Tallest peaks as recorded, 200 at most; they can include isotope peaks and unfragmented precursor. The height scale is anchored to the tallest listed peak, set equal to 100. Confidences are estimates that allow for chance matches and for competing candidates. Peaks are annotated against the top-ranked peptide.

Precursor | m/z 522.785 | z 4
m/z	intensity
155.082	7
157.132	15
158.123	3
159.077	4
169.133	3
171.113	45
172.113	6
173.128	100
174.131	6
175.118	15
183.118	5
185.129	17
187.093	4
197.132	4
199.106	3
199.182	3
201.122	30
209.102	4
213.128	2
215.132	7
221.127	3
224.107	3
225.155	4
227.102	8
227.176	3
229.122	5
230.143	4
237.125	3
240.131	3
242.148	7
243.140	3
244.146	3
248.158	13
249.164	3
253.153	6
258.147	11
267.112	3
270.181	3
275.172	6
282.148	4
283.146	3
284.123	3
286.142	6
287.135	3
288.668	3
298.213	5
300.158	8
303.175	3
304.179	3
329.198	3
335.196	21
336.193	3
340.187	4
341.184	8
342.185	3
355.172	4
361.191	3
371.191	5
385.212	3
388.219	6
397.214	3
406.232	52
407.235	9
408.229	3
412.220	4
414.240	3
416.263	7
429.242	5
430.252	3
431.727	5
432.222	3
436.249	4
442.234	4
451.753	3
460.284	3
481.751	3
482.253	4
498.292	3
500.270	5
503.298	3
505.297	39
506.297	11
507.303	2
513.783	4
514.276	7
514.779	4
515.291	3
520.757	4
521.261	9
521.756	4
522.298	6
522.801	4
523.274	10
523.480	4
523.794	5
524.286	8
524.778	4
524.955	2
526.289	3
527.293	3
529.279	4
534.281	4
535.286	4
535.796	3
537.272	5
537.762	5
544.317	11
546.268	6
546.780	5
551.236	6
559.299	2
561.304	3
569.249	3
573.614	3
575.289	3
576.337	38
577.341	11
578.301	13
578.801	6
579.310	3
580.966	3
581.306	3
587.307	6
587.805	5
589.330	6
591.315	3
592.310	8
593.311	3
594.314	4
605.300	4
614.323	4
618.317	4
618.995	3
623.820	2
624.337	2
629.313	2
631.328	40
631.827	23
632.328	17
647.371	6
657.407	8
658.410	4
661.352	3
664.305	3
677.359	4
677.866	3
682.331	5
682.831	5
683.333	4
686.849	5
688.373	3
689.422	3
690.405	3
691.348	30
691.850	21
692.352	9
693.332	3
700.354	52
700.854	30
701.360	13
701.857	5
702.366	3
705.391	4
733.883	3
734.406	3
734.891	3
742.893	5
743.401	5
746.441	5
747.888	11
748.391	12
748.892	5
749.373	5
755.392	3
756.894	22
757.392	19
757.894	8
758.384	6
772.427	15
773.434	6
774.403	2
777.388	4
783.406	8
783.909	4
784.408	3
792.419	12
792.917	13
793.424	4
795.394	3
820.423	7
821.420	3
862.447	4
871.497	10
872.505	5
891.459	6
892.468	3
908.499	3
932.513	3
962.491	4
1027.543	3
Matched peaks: 248.16: y2; 335.20: y3; 406.23: y4; 505.30: y5; 253.15: y5^2; 576.34: y6; 288.67: y6^2; 689.42: y7; 647.37: y13^2; 682.33: b6; 795.39: b7; 908.50: b8; 587.31: b11^2; 700.35: b13^2; 756.89: b14^2; 792.42: b15^2; 614.32: b18^3; 388.22: y4-18; 244.15: y5-18^2; 513.78: y11-17^2; 664.31: b6-18; 777.39: b7-18; 891.46: b8-17; 1027.54: b9-18; 514.28: b9-18^2; 578.30: b11-18^2; 691.35: b13-18^2; 747.89: b14-18^2; 748.39: b14-17^2; 783.41: b15-18^2; 962.49: b19-18^2; 258.15: int VAS; 284.12: int GPE; 340.19: int PEI; 407.24: y4 isotope; 506.30: y5 isotope; 507.30: y5 2nd isotope; 514.78: b9-18^2 isotope; 577.34: y6 isotope; 578.80: b11-18^2 isotope; 587.81: b11^2 isotope; 683.33: b6 isotope; 691.85: b13-18^2 isotope; 692.35: b13-18^2 2nd isotope; 700.85: b13^2 isotope; 701.36: b13^2 2nd isotope; 701.86: b13^2 3rd isotope; 748.89: b14-17^2 isotope; 757.39: b14^2 isotope; 757.89: b14^2 2nd isotope; 783.91: b15-18^2 isotope; 784.41: b15-18^2 2nd isotope; 792.92: b15^2 isotope; 793.42: b15^2 2nd isotope; 892.47: b8-17 isotope
Candidates:
* ESNHTLLLHAGPEIAVASTK [fairly confident, 90%]
Mods: none
Formula: C91H150N26O30
Monoisotopic mass: 2087.1011 Da
Share of listed intensity explained: 41%
Precursor neutral mass: 2087.111 Da
Order not fixed by the main ion series: E1-L6, H9-G11, P12-E13, T19-K20

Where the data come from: The peptides result from digestion with trypsin.